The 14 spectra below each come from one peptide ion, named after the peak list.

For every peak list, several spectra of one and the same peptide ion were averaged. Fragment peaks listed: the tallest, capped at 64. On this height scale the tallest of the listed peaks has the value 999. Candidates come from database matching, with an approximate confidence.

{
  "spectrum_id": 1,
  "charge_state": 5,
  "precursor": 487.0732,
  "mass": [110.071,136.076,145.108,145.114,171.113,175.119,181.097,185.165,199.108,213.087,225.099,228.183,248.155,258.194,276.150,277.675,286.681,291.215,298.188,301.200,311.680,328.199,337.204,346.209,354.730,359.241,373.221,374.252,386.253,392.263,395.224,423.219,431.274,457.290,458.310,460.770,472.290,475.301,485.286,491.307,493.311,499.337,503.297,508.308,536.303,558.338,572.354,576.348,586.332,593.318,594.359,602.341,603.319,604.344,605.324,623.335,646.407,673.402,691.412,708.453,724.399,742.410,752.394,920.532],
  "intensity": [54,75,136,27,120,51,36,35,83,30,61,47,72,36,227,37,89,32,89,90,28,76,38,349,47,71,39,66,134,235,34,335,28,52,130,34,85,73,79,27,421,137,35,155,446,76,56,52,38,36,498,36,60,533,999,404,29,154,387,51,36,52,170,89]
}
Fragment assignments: [(110.071, "H immonium"), (136.076, "Y immonium"), (145.108, "cleaved tag"), (175.119, "y1"), (258.194, "b1"), (298.188, "y5(2+)"), (354.730, "y6(2+)"), (359.241, "y3"), (386.253, "b2"), (458.310, "y4"), (460.770, "y8(2+)"), (499.337, "b3"), (646.407, "b4"), (708.453, "y6"), (920.532, "y8")]
ID: (+144.10)-IQLFVLEHSHYPDIHVIAR, probability 99%
Residues whose order the peaks leave open: V5-Y11, P12-D13, I17-A18

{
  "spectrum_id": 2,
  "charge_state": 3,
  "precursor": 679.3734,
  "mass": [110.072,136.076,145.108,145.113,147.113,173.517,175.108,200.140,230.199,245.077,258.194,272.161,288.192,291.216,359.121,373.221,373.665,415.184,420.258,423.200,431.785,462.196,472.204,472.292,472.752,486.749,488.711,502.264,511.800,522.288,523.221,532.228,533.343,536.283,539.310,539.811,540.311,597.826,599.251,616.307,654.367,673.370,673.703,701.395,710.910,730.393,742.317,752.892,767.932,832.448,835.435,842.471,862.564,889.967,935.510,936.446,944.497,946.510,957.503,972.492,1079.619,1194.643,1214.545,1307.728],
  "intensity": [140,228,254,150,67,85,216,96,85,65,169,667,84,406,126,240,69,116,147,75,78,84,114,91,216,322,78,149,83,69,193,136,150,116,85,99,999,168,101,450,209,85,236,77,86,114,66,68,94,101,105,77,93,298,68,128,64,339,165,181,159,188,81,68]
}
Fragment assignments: [(145.108, "cleaved tag"), (230.199, "a1"), (245.077, "int(DE)"), (258.194, "b1"), (291.216, "y1"), (359.121, "int(DEN)"), (373.221, "b2"), (420.258, "y2"), (431.785, "y5(2+)"), (472.204, "int(DENI)"), (502.264, "b3"), (511.800, "y6(2+)"), (533.343, "y3"), (540.311, "y7(2+)"), (597.826, "y8(2+)"), (616.307, "b4"), (654.367, "y9(2+)"), (673.370, "precursor-18(3+)"), (673.703, "precursor-17(3+)"), (710.910, "y10(2+)"), (767.932, "y11(2+)"), (832.448, "y12(2+)"), (842.471, "b6"), (862.564, "y5"), (889.967, "y13(2+)"), (957.503, "b7"), (1079.619, "y7"), (1194.643, "y8"), (1214.545, "b10-17"), (1307.728, "y9")]
ID: (+144.10)-IDENIIDGC(+57.02)GK(+144.10)IEK(+144.10), probability 99%
Residues whose order the peaks leave open: G10-K11

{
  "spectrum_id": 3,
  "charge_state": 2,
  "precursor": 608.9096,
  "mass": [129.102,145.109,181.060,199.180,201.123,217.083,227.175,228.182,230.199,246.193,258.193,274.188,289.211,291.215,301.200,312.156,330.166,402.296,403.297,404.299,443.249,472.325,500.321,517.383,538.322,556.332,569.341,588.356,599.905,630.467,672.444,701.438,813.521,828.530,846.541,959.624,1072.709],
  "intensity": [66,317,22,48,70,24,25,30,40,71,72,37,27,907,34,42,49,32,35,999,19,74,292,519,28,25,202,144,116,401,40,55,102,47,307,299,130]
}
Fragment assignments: [(145.109, "cleaved tag"), (199.180, "int(LI-28)"), (217.083, "int(TD)"), (227.175, "int(LI)"), (230.199, "a1"), (258.193, "b1"), (274.188, "y1-17"), (291.215, "y1"), (312.156, "int(ITD-18)"), (330.166, "int(ITD)"), (404.299, "y2"), (443.249, "int(ITDL)"), (472.325, "b3"), (517.383, "y3"), (569.341, "b4-18"), (599.905, "precursor-18(2+)"), (630.467, "y4"), (813.521, "b6"), (828.530, "y6-18"), (846.541, "y6"), (959.624, "y7")]
ID: (+144.10)-IITDLILK(+144.10), probability 99%
Residues whose order the peaks leave open: none

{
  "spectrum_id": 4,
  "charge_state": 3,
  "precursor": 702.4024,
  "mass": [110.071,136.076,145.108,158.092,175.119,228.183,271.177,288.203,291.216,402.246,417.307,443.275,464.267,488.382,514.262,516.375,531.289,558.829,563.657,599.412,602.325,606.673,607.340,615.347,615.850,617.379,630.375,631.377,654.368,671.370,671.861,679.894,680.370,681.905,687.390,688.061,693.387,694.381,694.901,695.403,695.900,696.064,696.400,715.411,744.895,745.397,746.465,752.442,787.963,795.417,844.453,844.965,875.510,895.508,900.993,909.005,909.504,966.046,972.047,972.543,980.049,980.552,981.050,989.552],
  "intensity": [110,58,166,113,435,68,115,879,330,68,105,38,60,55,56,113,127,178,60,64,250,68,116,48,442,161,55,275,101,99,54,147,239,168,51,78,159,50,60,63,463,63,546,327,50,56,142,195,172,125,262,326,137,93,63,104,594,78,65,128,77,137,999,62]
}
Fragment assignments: [(145.108, "cleaved tag"), (158.092, "y1-17"), (175.119, "y1"), (271.177, "y2-17"), (288.203, "y2"), (402.246, "int(K(+144.10)E)"), (417.307, "b1"), (488.382, "a2"), (514.262, "y4-17"), (516.375, "b2"), (531.289, "y4"), (558.829, "y8(2+)"), (599.412, "b3-18"), (602.325, "y5"), (607.340, "y9-17(2+)"), (615.850, "y9(2+)"), (631.377, "b7(2+)"), (671.370, "y10-18(2+)"), (671.861, "y10-17(2+)"), (680.370, "y10(2+)"), (687.390, "b8-17(2+)"), (695.900, "b8(2+)"), (696.400, "precursor-18(3+)"), (715.411, "y6"), (744.895, "y11(2+)"), (745.397, "y11(2+) iso1"), (746.465, "b4"), (752.442, "b9(2+)"), (787.963, "b10(2+)"), (795.417, "y12(2+)"), (844.453, "y7"), (875.510, "b5"), (900.993, "b12-17(2+)"), (909.504, "b12(2+)"), (966.046, "b13(2+)"), (989.552, "b6")]
ID: (+144.10)-K(+144.10)VTEENK(+144.10)ELANELR, probability 99%
Residues whose order the peaks leave open: N11-E12

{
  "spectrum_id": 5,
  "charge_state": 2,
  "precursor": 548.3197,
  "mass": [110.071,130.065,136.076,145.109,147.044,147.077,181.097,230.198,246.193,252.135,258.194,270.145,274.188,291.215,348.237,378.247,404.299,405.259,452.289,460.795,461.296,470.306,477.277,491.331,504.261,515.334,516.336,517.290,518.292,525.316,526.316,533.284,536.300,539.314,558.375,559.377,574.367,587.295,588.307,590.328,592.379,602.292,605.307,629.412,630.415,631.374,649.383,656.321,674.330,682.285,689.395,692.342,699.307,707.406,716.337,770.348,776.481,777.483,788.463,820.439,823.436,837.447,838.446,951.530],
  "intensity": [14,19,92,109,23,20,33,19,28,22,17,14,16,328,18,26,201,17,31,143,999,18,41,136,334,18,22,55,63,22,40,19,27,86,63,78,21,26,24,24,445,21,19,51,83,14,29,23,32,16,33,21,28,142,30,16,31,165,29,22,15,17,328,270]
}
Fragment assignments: [(145.109, "cleaved tag"), (230.198, "a1"), (258.194, "b1"), (274.188, "y1-17"), (291.215, "y1"), (404.299, "y2"), (491.331, "y3"), (504.261, "b3"), (539.314, "precursor-18(2+)"), (574.367, "y4-18"), (587.295, "b4-18"), (592.379, "y4"), (605.307, "b4"), (674.330, "b5-18"), (689.395, "y5-18"), (692.342, "b5"), (707.406, "y5"), (820.439, "y6-18"), (838.446, "y6")]
ID: (+144.10)-IMDTSLK(+144.10), probability 99%
Residues whose order the peaks leave open: none

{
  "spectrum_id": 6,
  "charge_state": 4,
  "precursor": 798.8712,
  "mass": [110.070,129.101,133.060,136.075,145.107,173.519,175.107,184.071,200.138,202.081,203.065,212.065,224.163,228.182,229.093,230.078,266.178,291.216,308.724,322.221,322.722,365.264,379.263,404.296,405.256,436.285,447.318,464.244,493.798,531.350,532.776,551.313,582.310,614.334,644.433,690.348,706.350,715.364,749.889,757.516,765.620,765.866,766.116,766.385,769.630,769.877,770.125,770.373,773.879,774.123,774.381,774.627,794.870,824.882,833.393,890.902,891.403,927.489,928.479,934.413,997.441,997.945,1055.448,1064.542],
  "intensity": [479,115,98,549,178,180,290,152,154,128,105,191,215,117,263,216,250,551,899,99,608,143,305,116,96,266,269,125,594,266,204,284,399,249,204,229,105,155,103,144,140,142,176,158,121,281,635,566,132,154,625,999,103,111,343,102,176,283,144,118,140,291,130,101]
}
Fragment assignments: [(110.070, "H immonium"), (145.107, "cleaved tag"), (202.081, "int(ND-28)"), (203.065, "int(SD)"), (224.163, "y2(2+)"), (230.078, "int(ND)"), (266.178, "b2(2+)"), (291.216, "y1"), (322.722, "b3(2+)"), (379.263, "b4(2+)"), (436.285, "b5(2+)"), (447.318, "y2"), (464.244, "y6(2+)"), (493.798, "b6(2+)"), (531.350, "b2"), (532.776, "y7(2+)"), (551.313, "b7(2+)"), (582.310, "y8(2+)"), (614.334, "b9-98(2+)"), (644.433, "b3"), (690.348, "y10(2+)"), (715.364, "b11-98(2+)"), (757.516, "b4"), (774.381, "precursor-98(4+)"), (774.627, "precursor-98(4+) iso1"), (824.882, "y13-17(2+)"), (833.393, "y13(2+)"), (890.902, "y14(2+)"), (891.403, "y14(2+) iso1"), (927.489, "y6"), (928.479, "y6 iso1"), (934.413, "y15(2+)"), (997.441, "y17-98(2+)"), (997.945, "y17-98(2+) iso1"), (1064.542, "y7")]
ID: (+144.10)-K(+144.10)NILNDDGS(+79.97)SDGNDTDVHSMFDRK(+144.10), probability 90%; else (+144.10)-K(+144.10)NILNDDGSS(+79.97)DGNDTDVHSMFDRK(+144.10), probability 10%
Residues whose order the peaks leave open: K1-N2, G8-S9, G12-D14, T15-D16, S19-D22

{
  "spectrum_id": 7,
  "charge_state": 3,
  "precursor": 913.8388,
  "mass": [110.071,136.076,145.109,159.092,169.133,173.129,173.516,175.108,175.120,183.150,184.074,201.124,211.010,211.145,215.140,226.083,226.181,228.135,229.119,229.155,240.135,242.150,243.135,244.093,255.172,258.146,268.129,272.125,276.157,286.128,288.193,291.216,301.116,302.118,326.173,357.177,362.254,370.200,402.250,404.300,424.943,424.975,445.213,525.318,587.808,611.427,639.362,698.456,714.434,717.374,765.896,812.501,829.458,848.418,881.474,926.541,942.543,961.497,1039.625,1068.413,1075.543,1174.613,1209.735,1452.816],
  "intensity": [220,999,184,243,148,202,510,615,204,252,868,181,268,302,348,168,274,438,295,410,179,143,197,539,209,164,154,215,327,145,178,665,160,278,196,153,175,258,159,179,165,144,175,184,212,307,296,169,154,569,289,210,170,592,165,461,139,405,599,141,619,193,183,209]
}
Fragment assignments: [(145.109, "cleaved tag"), (175.120, "y1"), (301.116, "int(NEG)"), (357.177, "int(INE)"), (611.427, "y5"), (698.456, "y6"), (717.374, "b5"), (812.501, "y7"), (848.418, "b6"), (926.541, "y8"), (961.497, "b7"), (1039.625, "y9"), (1075.543, "b8"), (1174.613, "b9"), (1209.735, "y11"), (1452.816, "y13")]
ID: (+144.10)-IALC(+57.02)DMINVINEGIINNSPLLLR, probability 99%
Residues whose order the peaks leave open: I1-D5, N11-E12, G13-I14, P19-L22

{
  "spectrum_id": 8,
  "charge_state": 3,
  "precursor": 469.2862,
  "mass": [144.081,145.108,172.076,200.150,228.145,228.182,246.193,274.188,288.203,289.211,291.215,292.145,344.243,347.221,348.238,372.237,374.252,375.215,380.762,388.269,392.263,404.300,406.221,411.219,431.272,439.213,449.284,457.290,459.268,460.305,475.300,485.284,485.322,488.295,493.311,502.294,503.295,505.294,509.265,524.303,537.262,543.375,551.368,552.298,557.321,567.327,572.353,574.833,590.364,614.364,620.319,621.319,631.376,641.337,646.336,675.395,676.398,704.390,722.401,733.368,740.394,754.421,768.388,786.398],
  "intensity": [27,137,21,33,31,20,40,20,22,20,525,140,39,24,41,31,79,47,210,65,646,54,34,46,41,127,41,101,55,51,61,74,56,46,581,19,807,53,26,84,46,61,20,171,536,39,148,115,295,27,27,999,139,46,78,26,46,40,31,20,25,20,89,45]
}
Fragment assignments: [(145.108, "cleaved tag"), (274.188, "y1-17"), (291.215, "y1"), (380.762, "y5(2+)"), (543.375, "y3-17"), (574.833, "y8(2+)"), (646.336, "b4"), (733.368, "b5")]
ID: (+144.10)-LC(+57.02)LDSILRK(+144.10), probability 95%
Residues whose order the peaks leave open: C2-D4, I6-R8

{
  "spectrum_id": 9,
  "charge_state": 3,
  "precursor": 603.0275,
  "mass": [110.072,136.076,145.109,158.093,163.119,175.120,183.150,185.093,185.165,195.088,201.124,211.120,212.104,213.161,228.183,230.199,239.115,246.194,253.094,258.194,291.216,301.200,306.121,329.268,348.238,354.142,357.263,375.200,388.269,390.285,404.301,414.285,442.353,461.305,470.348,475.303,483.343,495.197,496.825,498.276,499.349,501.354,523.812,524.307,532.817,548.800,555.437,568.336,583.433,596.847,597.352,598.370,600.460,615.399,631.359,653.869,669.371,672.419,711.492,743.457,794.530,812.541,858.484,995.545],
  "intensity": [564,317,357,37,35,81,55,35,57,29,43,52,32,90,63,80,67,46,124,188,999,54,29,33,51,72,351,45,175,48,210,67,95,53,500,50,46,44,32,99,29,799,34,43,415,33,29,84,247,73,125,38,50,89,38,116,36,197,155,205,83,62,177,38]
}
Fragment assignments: [(110.072, "H immonium"), (145.109, "cleaved tag"), (185.165, "int(VI-28)"), (211.120, "int(TH-28)"), (212.104, "int(NP)"), (213.161, "int(VI)"), (230.199, "a1"), (239.115, "int(TH)"), (253.094, "int(HD)"), (258.194, "b1"), (291.216, "y1"), (329.268, "a2"), (354.142, "int(THD)"), (357.263, "b2"), (404.301, "y2"), (442.353, "a3"), (470.348, "b3"), (475.303, "b7(2+)"), (483.343, "y3-18"), (498.276, "y8(2+)"), (501.354, "y3"), (523.812, "b8-18(2+)"), (524.307, "b8-17(2+)"), (532.817, "b8(2+)"), (548.800, "y9(2+)"), (555.437, "a4"), (568.336, "b9(2+)"), (583.433, "b4"), (596.847, "b10(2+)"), (597.352, "precursor-17(3+)"), (598.370, "y4-17"), (615.399, "y4"), (653.869, "b11(2+)"), (669.371, "y11(2+)"), (672.419, "y5"), (711.492, "b5"), (743.457, "y6"), (794.530, "b6-18"), (812.541, "b6"), (858.484, "y7"), (995.545, "y8")]
ID: (+144.10)-LVILQTHDAGNPIK(+144.10), probability 99%
Residues whose order the peaks leave open: none

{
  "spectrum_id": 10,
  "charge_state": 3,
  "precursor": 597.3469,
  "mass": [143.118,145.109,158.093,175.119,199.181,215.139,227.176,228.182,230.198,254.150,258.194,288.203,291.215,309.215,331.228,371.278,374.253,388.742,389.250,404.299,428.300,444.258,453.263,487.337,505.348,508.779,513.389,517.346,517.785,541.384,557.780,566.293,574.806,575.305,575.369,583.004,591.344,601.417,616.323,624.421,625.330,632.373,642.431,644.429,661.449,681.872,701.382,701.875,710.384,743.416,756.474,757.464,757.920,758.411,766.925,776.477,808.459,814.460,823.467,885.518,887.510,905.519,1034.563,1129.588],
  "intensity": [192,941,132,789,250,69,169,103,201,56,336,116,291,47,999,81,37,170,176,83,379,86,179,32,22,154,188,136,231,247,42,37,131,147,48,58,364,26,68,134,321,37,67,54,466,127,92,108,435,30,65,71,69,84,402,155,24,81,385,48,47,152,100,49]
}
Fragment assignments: [(145.109, "cleaved tag"), (158.093, "y1-17"), (175.119, "y1"), (215.139, "int(LT)"), (230.198, "a1"), (258.194, "b1"), (288.203, "y2"), (331.228, "y4(2+)"), (371.278, "b2"), (374.253, "int(K(+144.10)T)"), (388.742, "y5(2+)"), (389.250, "y3"), (428.300, "b3"), (444.258, "y6-18(2+)"), (453.263, "y6(2+)"), (487.337, "int(K(+144.10)TI)"), (508.779, "y7-18(2+)"), (513.389, "a4"), (517.785, "y7(2+)"), (541.384, "b4"), (566.293, "y8-17(2+)"), (574.806, "y8(2+)"), (575.305, "y8(2+) iso1"), (591.344, "precursor-18(3+)"), (616.323, "y9-18(2+)"), (624.421, "b5-18"), (625.330, "y9(2+)"), (642.431, "b5"), (644.429, "y4-17"), (661.449, "y4"), (681.872, "y10(2+)"), (701.875, "y11-17(2+)"), (710.384, "y11(2+)"), (756.474, "b6"), (757.920, "y12-18(2+)"), (758.411, "y12-17(2+)"), (766.925, "y12(2+)"), (776.477, "y5"), (808.459, "b12(2+)"), (885.518, "b7"), (887.510, "y6-18"), (905.519, "y6"), (1034.563, "y7"), (1129.588, "b9")]
ID: (+144.10)-LLGLTNEEDK(+144.10)TIR, probability 99%
Residues whose order the peaks leave open: none

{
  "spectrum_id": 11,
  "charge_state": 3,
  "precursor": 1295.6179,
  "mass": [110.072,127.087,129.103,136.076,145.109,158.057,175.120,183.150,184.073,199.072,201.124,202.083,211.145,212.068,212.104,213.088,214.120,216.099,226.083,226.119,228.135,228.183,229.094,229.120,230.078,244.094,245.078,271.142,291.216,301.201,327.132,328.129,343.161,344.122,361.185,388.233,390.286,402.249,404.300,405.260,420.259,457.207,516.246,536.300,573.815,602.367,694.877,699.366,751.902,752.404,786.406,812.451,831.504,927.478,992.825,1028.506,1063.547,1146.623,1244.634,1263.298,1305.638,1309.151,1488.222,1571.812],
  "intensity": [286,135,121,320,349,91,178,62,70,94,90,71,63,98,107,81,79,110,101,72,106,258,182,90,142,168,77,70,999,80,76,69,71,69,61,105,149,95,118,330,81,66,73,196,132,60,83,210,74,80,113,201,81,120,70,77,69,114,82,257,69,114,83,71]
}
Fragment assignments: [(136.076, "Y immonium"), (145.109, "cleaved tag"), (291.216, "y1"), (388.233, "y2-17"), (405.260, "y2"), (536.300, "y3"), (573.815, "b6(2+)"), (694.877, "b8(2+)"), (699.366, "y4"), (751.902, "b9(2+)"), (752.404, "b9(2+) iso1"), (812.451, "y5"), (831.504, "b4"), (927.478, "y6"), (1146.623, "b6"), (1488.222, "b20-98(2+)")]
ID: (+144.10)-K(+144.10)REEWEIENC(+57.02)PS(+79.97)EEK(+144.10)QEMIDIYMNK(+144.10), probability 90%
Residues whose order the peaks leave open: K1-E4, W5-E6, I7-E8, C10-I19

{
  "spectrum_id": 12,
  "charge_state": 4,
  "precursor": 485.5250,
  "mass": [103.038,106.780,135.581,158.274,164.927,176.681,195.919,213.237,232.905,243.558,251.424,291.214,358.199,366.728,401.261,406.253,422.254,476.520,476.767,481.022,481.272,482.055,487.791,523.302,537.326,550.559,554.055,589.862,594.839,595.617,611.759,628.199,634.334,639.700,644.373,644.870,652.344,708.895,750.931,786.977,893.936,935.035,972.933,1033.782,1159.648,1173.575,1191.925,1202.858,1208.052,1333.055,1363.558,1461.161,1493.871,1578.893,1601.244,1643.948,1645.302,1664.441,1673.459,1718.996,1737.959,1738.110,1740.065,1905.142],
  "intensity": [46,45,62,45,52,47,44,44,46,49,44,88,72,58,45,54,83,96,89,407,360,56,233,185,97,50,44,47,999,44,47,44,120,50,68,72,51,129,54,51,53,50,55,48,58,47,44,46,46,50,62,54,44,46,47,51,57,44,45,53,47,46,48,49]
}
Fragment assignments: [(291.214, "y1"), (366.728, "b4(2+)"), (422.254, "y2"), (481.022, "precursor-18(4+)"), (481.272, "precursor-17(4+)"), (487.791, "b6(2+)"), (523.302, "y3"), (537.326, "b7(2+)"), (594.839, "b8(2+)"), (634.334, "y4-18"), (644.373, "b9(2+)"), (644.870, "b9(2+) iso1"), (652.344, "y4"), (708.895, "b10(2+)")]
ID: (+144.10)-K(+144.10)SLDLEVDVETMK(+144.10), probability 99%
Residues whose order the peaks leave open: K1-D4, L5-E6

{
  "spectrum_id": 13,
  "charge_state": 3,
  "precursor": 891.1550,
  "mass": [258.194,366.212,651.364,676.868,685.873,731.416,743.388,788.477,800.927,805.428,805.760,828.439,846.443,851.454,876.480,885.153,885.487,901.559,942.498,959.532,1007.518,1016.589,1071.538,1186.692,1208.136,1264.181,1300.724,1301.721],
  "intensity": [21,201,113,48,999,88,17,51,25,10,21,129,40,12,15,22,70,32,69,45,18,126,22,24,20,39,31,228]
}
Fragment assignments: [(258.194, "b1"), (366.212, "y6(2+)"), (651.364, "b9(2+)"), (676.868, "y12-18(2+)"), (685.873, "y12(2+)"), (731.416, "y6"), (788.477, "b4"), (805.428, "y20(3+)"), (805.760, "y20(3+) iso1"), (828.439, "y15(2+)"), (846.443, "y7"), (885.153, "precursor-18(3+)"), (885.487, "precursor-17(3+)"), (901.559, "b5"), (942.498, "y17(2+)"), (959.532, "y8"), (1016.589, "b6"), (1071.538, "y19(2+)"), (1186.692, "b8"), (1301.721, "b9")]
ID: (+144.10)-LK(+144.10)EELDGIDPSNIIDTTTRPR, probability 99%
Residues whose order the peaks leave open: G7-I8, P10-I13, T16-R21

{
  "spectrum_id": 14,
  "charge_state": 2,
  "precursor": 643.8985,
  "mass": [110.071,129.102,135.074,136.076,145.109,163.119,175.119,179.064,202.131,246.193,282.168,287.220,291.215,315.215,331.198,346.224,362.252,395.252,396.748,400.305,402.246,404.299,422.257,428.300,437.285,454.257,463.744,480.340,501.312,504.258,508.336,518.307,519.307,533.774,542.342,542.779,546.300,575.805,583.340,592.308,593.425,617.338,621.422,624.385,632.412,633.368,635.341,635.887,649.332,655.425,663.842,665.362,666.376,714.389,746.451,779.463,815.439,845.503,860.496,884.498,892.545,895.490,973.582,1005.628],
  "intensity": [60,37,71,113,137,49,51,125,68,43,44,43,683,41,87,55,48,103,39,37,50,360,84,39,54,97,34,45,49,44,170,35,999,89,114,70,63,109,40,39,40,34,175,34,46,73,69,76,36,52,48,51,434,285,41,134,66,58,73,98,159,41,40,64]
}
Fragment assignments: [(110.071, "H immonium"), (145.109, "cleaved tag"), (282.168, "b1"), (291.215, "y1"), (395.252, "b2"), (422.257, "y2"), (480.340, "a3"), (508.336, "b3"), (519.307, "y3"), (593.425, "a4"), (621.422, "b4"), (666.376, "y4"), (779.463, "y5"), (892.545, "y6"), (1005.628, "y7")]
ID: (+144.10)-HILLFPMK(+144.10), probability 99%
Residues whose order the peaks leave open: none

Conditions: The biological material was derived from Plasmodium falciparum. Frag. method: HCD.